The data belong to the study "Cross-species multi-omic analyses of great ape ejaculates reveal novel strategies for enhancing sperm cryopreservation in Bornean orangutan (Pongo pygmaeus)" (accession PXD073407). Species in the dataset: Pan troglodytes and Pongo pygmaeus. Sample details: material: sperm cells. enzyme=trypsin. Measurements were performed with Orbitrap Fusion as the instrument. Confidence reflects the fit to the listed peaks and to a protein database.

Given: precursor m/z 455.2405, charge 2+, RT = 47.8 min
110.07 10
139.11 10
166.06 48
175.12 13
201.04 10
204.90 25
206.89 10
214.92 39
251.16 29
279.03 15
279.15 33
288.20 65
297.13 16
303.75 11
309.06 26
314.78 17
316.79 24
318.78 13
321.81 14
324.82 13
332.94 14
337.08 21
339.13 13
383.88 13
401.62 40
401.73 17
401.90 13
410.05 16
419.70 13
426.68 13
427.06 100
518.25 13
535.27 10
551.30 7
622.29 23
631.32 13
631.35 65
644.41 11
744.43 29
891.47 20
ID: (fo)-HILDDIR 80% / anything else 20%
Peak labels: 175.12 is y1, 288.20 is y2, 518.25 is y4, 631.35 is y5, 744.43 is y6, 166.06 is b1, 279.15 is b2, 622.29 is b5, 251.16 is a2, 110.07 is imm(H)